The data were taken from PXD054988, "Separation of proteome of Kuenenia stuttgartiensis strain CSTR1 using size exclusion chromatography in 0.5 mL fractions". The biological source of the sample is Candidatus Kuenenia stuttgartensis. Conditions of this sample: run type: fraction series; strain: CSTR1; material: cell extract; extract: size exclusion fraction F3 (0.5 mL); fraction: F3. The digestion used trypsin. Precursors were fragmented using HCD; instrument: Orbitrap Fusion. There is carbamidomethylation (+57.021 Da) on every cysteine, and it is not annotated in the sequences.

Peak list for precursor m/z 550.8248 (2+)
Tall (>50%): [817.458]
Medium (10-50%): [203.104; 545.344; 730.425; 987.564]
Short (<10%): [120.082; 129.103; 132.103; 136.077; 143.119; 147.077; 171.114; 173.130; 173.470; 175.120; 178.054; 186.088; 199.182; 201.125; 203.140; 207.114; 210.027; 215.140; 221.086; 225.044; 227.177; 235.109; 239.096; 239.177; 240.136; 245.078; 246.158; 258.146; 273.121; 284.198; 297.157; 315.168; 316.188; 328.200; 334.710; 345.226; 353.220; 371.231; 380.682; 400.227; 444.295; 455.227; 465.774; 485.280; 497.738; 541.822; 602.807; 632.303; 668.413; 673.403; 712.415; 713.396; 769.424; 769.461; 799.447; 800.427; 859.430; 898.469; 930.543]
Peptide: LGISGQTVVAR [high, 99%]
PTMs: none; Theoretical neutral mass: 1099.6350 Da; Precursor error: +0.1 ppm; Explained intensity: 78%; Bonds covered: 10 of 10; Taxon: Kuenenia stuttgartiensis; Precursor neutral mass: 1099.635 Da; Order not fixed by the main ion series: none
Fragment annotation: 143.119 a2 | 171.114 b2 | 173.130 int IS-28 | 175.120 y1 | 186.088 int GQ | 201.125 int IS | 240.136 int GIS-18 | 246.158 y2 | 258.146 int GIS | 273.121 int SGQ | 284.198 b3 | 315.168 int GISG | 328.200 y3-17 | 345.226 y3 | 353.220 b4-18 | 371.231 b4 | 400.227 y8-18^2 | 444.295 y4 | 465.774 y9^2 | 485.280 y10-18^2 | 541.822 precursor-18^2 | 545.344 y5 | 673.403 y6 | 712.415 y7-18 | 713.396 y7-17 | 730.425 y7 | 799.447 y8-18 | 800.427 y8-17 | 817.458 y8 | 930.543 y9 | 987.564 y10